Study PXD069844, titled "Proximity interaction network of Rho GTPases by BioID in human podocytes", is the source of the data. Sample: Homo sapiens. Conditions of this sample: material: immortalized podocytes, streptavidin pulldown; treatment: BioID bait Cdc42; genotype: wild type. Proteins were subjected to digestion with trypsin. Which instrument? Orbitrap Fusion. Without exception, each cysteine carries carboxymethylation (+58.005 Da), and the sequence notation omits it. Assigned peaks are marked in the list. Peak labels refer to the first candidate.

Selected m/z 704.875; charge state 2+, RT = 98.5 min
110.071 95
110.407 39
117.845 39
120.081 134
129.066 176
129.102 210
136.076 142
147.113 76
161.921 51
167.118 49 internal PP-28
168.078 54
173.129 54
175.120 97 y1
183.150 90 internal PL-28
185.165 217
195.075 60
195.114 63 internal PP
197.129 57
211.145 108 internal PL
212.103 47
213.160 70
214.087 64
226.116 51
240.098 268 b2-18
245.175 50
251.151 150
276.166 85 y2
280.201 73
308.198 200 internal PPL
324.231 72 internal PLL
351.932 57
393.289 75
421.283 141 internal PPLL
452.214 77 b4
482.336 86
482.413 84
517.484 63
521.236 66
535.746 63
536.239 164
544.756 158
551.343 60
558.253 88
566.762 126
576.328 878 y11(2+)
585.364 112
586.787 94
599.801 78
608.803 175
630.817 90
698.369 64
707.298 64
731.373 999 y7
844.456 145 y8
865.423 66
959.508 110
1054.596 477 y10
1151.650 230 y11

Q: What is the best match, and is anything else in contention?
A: [Acetyl]-SQPPLLPASAETR (very strong, 99%)

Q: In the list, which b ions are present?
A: b4.

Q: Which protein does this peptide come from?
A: Dedicator of cytokinesis protein 9 (DOCK9, Q9BZ29), residues 2 to 14.

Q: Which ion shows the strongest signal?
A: The peak at m/z 731.373 is assigned to y7, which represents the last 7 residues (PASAETR), charge 1+.

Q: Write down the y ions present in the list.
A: y1, y2, y7, y8, y10 and y11.